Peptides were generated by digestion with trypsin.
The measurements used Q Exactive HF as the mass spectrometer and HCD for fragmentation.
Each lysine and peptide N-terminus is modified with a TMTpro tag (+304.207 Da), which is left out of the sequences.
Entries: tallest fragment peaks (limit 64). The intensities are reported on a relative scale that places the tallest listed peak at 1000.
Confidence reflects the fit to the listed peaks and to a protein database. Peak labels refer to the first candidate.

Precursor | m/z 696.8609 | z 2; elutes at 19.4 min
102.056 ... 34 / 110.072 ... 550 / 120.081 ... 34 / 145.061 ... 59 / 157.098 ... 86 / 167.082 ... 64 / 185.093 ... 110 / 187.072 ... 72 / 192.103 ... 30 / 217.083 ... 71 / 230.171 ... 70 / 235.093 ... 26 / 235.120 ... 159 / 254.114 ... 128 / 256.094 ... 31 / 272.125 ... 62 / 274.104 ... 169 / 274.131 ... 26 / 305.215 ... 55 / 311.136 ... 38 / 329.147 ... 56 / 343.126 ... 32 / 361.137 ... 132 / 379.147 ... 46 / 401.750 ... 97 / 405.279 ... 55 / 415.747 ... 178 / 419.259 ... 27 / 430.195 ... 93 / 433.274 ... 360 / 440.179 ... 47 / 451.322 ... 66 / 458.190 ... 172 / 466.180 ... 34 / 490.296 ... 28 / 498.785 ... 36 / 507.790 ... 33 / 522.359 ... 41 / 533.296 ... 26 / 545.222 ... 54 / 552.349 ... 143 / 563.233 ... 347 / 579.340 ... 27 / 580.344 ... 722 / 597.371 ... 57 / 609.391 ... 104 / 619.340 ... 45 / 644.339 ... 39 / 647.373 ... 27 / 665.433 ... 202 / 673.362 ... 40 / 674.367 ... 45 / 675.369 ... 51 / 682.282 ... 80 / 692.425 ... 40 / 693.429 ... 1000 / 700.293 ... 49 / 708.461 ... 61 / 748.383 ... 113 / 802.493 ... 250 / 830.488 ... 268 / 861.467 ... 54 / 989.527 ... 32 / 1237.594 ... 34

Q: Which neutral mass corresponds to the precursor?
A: The m/z less the proton mass (1.00728), all multiplied by 2, is 1391.707 Da.

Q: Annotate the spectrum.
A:
- 693.429: b3
- 580.344: b2
- 110.072: imm(H)
- 433.274: b1
- 563.233: y6
- 830.488: b4
- 802.493: a4
- 665.433: a3
- 458.190: internal PSSGE
- 274.104: y3-18
- 235.120: internal HP
- 552.349: a2
- 361.137: y4-18
- 254.114: internal PSS-18
- 185.093: internal PS
- 157.098: internal PS-28
- 682.282: y7-18
- 187.072: internal GE
- 217.083: y2-18
- 167.082: internal PS-18
- 272.125: internal PSS
- 145.061: internal SG
- 329.147: internal PSSG
- 305.215: whole tag
- 405.279: a1
- 545.222: y6-18
- 700.293: y7
- 379.147: y4
- 644.339: b9^2+
- 498.785: b6-18^2+
- 102.056: imm(E)
- 120.081: imm(F)
- 466.180: y5
- 507.790: b6^2+
- 235.093: y2

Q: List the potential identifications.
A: QFLHPSSGES
Estimated probability: 99%
Other candidates: -

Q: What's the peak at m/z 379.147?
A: The peak at m/z 379.147 belongs to y4, i.e. the last 4 residues (SGES), charge 1+.